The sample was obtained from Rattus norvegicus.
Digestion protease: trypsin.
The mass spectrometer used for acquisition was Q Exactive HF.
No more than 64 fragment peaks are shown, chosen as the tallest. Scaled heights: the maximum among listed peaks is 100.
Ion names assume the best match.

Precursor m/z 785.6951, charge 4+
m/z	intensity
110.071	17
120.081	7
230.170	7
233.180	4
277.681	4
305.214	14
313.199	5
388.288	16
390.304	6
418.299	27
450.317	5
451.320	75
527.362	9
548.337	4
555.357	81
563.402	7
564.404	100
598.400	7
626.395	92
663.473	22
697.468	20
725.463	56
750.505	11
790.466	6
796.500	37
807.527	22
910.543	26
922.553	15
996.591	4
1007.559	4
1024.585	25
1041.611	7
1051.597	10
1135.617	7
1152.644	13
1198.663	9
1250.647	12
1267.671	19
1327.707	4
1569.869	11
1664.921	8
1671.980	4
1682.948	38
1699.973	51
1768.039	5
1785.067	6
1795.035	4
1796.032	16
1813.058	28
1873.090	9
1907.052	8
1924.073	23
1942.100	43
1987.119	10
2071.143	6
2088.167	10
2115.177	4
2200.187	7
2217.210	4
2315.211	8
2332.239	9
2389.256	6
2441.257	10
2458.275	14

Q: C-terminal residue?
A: Lysine, K.

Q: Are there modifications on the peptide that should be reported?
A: Yep: a TMTpro tag on the N-terminus, a TMTpro tag on K10 and a TMTpro tag on K20.

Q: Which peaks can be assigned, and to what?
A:
* 451.320 = y1 +K(tmtpro)
* 564.404 = y2 +L
* 663.473 = y3 +V
* 750.505 = y4 +S
* 807.527 = y5 +G
* 922.553 = y6 +D
* 1051.597 = y7 +E
* 1198.663 = y8 +F
* 1327.707 = y9 +E
* 1873.090 = y11 +K(tmtpro)L
* 418.299 = b1 +(tmtpro)-I
* 555.357 = b2 +H
* 626.395 = b3 +A
* 725.463 = b4 +V
* 796.500 = b5 +A
* 910.543 = b6 +N
* 1024.585 = b7 +N
* 1152.644 = b8 +Q
* 1267.671 = b9 +D
* 1699.973 = b10 +K(tmtpro)
* 1813.058 = b11 +L
* 1942.100 = b12 +E
* 1007.559 = b7-17
* 1135.617 = b8-17
* 1250.647 = b9-17
* 1682.948 = b10-17
* 1795.035 = b11-18
* 1796.032 = b11-17
* 1924.073 = b12-18
* 2071.143 = b13-18
* 2200.187 = b14-18
* 2315.211 = b15-18
* 390.304 = a1
* 527.362 = a2
* 598.400 = a3
* 697.468 = a4
* 996.591 = a7
* 1671.980 = a10
* 1785.067 = a11
* 548.337 = internal DK(tmtpro)
* 790.466 = internal DK(tmtpro)LE
* 110.071 = imm H
* 120.081 = imm F
* 305.214 = intact tag

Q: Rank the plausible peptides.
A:
1. (tmtpro)-IHAVANNQDK(tmtpro)LEFEDGSVLK(tmtpro) (0.99)

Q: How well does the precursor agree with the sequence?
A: That is an error of +0.6 ppm, since the calculated m/z is 785.6947.

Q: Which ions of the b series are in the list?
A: b1, b2, b3, b4, b5, b6, b7, b8, b9, b10, b11 and b12.

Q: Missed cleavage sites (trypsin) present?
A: Number missed: 1, directly after K10.